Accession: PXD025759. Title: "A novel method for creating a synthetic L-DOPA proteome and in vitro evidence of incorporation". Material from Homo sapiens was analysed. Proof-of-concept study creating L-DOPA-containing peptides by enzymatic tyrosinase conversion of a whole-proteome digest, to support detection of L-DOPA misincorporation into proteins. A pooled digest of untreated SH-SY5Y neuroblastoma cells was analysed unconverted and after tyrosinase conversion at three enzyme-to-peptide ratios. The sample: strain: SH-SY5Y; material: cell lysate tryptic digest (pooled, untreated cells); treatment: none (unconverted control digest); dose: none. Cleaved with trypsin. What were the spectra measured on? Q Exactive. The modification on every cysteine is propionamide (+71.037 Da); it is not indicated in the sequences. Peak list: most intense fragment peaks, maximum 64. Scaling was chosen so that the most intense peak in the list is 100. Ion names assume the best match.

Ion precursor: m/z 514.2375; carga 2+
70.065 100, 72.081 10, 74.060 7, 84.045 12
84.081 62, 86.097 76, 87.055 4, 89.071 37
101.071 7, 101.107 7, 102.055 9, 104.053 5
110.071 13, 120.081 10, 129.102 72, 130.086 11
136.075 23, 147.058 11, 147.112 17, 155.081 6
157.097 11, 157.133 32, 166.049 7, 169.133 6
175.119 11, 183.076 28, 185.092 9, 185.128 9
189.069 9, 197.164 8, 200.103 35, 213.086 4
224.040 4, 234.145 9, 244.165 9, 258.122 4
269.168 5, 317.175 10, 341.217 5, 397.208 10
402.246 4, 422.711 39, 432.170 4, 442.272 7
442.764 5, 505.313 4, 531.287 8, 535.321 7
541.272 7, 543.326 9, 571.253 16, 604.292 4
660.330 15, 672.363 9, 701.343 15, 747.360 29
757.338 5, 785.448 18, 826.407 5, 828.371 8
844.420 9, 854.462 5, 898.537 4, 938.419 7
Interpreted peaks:
  147.112 y1
  234.145 y2
  397.208 y3
  571.253 y4
  757.338 y5
  828.371 y6
  200.103 b2
  129.102 y1-H2O
  130.086 y1-NH3
  938.419 y7-H2O
  183.076 b2-NH3
  84.045 Q-NH3 immonium
  84.081 K-NH3 immonium
  101.071 Q immonium
  101.107 K immonium
  136.075 Y immonium
Call: AQAWCYSK (99%)
Modified residues: only the fixed ones; Calculated mass: 1026.4593 Da; Precursor mass error: +1.1 ppm; Matched intensity: 34%; Cleavages seen: 6 of 7; Species: Homo sapiens; Residues the ladder does not order: A1-Q2
Another precursor seems to contribute: ALPSEELNR, 2+, precursor 514.77. Ions: y1 175.119, b2 185.128, y3 402.246, y4 531.287, y5 660.330, y6 747.360, y7 844.420